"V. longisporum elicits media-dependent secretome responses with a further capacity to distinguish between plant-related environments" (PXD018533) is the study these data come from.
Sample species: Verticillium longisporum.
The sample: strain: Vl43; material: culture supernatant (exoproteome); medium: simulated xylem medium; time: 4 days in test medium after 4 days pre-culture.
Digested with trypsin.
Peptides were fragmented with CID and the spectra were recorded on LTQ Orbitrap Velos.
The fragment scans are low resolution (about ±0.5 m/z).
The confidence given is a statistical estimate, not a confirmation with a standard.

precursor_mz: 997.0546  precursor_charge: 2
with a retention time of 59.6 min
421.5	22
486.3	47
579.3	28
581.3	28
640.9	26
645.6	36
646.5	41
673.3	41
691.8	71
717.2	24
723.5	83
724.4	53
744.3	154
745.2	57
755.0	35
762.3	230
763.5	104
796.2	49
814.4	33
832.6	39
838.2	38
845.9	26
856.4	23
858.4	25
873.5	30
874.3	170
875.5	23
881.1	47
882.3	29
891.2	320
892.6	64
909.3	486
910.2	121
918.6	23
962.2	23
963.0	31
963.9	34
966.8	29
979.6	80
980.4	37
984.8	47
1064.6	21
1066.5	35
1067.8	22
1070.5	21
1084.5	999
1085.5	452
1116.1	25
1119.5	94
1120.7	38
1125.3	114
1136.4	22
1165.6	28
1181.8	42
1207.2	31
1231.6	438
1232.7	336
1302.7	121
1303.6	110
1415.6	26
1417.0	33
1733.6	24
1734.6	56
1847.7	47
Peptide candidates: {"AYTLELAFPITQANTVLK": 0.90}
Modified residues: none | Chemical formula: C93H149N21O27 | Theoretical neutral mass: 1992.0932 Da | Precursor mass error: +0.7 ppm | Bonds covered: 5 of 17 | Residues whose order the peaks leave open: A1-L6, P9-I10, T11-V16, L17-K18
Fragment assignments:
673.3	b6-H2O
744.3	b7-H2O
745.2	b7-H2O isotope
762.3	b7
856.4	y8-H2O
874.3	y8
875.5	y8 isotope
891.2	b8-H2O
909.3	b8
910.2	b8 isotope
1066.5	y10-H2O
1084.5	y10
1085.5	y10 isotope
1119.5	b10
1231.6	y11
1232.7	y11 isotope
1302.7	y12
1303.6	y12 isotope
1733.6	b16